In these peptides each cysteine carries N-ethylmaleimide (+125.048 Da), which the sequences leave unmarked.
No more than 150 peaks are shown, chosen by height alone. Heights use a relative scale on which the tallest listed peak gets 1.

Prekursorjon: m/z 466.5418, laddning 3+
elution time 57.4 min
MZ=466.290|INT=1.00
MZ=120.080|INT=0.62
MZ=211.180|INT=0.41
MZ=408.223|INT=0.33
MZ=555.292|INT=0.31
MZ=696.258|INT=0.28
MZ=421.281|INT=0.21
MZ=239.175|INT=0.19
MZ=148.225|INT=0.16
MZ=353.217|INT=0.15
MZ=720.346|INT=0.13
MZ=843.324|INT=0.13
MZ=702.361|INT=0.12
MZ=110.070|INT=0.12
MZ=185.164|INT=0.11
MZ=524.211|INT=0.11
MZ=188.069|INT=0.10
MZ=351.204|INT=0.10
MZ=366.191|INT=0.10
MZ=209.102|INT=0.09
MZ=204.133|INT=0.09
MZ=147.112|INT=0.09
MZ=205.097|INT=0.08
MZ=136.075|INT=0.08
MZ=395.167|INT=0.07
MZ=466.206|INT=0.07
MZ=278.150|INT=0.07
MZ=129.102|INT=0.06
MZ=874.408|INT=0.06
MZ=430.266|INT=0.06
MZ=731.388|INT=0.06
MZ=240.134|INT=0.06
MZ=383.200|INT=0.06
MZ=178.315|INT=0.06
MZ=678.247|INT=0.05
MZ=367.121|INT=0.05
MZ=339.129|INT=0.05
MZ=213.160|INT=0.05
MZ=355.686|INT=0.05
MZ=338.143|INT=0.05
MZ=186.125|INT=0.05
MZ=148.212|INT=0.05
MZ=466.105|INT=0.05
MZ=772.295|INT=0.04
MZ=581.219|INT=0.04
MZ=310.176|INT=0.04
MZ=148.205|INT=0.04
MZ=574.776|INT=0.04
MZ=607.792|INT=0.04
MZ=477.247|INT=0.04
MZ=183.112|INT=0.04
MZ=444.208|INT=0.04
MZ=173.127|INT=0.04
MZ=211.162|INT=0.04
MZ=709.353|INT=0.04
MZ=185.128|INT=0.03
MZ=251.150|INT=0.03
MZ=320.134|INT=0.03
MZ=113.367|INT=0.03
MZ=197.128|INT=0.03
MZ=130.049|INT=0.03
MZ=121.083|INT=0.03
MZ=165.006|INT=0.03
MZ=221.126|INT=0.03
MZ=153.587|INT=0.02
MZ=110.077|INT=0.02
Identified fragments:
147.112 → y1 +K
204.133 → y2 +G
351.204 → y3 +F
408.223 → y4 +G
555.292 → y5 +F
278.150 → y5²⁺
702.361 → y6 +F
874.408 → y8 +GD
209.102 → b2 +HA
338.143 → b3 +E
395.167 → b4 +G
524.211 → b5 +E
696.258 → b7 +GD
843.324 → b8 +F
129.102 → y1-H2O
186.125 → y2-H2O
320.134 → b3-H2O
678.247 → b7-H2O
205.097 → FG internal
110.070 → imm(H)
120.080 → imm(F)
121.083 → imm(F) isotope
Top candidate: HAEGEGDFFGFGK 99%
Modifications: none
Molecular formula: C64H84N16O20
Intensity explained: 42%
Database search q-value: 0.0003
Order not fixed by the main ion series: H1-A2, G6-D7

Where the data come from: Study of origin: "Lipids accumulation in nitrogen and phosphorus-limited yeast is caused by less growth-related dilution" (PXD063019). Species listed for the study: Yarrowia lipolytica and Rhodotorula toruloides. The sample: strain: IFO0880; material: cells; method: label-free data-dependent acquisition, Orbitrap Fusion Lumos. Enzyme: trypsin. MS/MS fragmentation: HCD.